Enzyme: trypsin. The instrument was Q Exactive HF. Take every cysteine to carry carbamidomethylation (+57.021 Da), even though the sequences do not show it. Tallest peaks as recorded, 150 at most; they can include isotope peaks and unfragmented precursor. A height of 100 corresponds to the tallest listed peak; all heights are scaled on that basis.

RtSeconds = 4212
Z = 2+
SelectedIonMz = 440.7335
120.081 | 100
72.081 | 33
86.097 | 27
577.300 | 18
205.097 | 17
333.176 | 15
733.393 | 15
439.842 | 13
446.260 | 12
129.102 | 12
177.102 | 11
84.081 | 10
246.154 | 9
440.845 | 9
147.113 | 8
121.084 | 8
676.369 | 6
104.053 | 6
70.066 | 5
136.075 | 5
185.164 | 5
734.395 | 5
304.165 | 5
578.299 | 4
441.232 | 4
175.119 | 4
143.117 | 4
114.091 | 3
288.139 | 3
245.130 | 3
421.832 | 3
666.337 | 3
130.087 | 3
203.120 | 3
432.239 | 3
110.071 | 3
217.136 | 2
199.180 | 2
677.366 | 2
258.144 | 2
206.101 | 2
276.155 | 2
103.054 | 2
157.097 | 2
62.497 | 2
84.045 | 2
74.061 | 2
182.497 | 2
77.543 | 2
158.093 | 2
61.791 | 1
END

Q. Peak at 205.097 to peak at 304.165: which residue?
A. Between the peaks lies a gap of 99.068, matching valine (V), for which the residue mass is 99.068.

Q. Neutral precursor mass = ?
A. It comes to 879.452 Da, via (m/z − 1.00728) × 2.

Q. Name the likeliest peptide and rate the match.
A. FGVMLGEK (99%)

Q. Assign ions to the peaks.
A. 147.113 is y(1) | 276.155 is y(2) | 333.176 is y(3) | 446.260 is y(4) | 577.300 is y(5) | 676.369 is y(6) | 733.393 is y(7) | 205.097 is b(2) | 304.165 is b(3) | 129.102 is y(1)-H2O | 130.087 is y(1)-NH3 | 258.144 is y(2)-H2O | 177.102 is a(2) | 157.097 is int GV | 217.136 is int ML-CO | 245.130 is int ML | 288.139 is int GVM | 72.081 is Imm-V | 84.045 is Imm-E-H2O | 84.081 is Imm-K-NH3 | 86.097 is Imm-L/I | 104.053 is Imm-M | 120.081 is Imm-F | 121.084 is Imm-F iso1 | 206.101 is b(2) iso1 | 578.299 is y(5) iso1 | 734.395 is y(7) iso1

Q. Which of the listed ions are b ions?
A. b2 and b3.

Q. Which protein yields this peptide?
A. Nucleotide binding protein (BATR1942_01820, A0ABM5LU66), residues 164 to 171.